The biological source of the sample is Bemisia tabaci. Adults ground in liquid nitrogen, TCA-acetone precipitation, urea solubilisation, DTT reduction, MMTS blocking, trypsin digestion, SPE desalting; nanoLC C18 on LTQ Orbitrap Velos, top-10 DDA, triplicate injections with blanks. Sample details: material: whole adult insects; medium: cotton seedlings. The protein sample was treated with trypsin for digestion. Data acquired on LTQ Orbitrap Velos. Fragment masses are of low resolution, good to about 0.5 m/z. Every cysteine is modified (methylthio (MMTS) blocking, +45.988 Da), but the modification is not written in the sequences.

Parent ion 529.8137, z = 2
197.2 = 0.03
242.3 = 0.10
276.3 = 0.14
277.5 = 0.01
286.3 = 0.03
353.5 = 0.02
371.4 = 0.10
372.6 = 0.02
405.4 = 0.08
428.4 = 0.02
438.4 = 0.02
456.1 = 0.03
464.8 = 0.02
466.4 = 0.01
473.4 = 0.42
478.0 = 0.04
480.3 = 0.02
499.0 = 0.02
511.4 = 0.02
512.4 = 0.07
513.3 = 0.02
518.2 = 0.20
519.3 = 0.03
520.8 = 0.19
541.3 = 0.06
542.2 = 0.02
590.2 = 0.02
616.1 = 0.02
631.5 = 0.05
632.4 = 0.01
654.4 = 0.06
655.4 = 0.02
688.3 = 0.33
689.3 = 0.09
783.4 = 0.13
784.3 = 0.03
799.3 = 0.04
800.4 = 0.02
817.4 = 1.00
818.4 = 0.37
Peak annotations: 276.3 is y2 +TR, 405.4 is y3 +E, 518.2 is y4 +I, 631.5 is y5 +L, 688.3 is y6 +G, 817.4 is y7 +E, 473.4 is y8++ +K, 242.3 is b2 +IK, 371.4 is b3 +E, 428.4 is b4 +G, 541.3 is b5 +L, 654.4 is b6 +I, 783.4 is b7 +E, 799.3 is y7-H2O, 520.8 is precursor-H2O++, 372.6 is b3 M+1, 519.3 is y4 M+1, 542.2 is b5 M+1, 632.4 is y5 M+1, 655.4 is b6 M+1, 689.3 is y6 M+1, 784.3 is b7 M+1, 818.4 is y7 M+1
Peptide matches:
- IKEGLIETR (very high)
Modified residues: none
Chemical formula: C46H83N13O15
Calculated monoisotopic mass: 1057.6132 Da
Share of listed intensity explained: 90%
Cleavages seen: 7 of 8
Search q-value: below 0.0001
Source protein: Multifunctional fusion protein (BEMITA_LOCUS764, A0A7S5HGP2)
Position in protein: 369-377
Species: Bemisia tabaci
Residues whose order the peaks leave open: T8-R9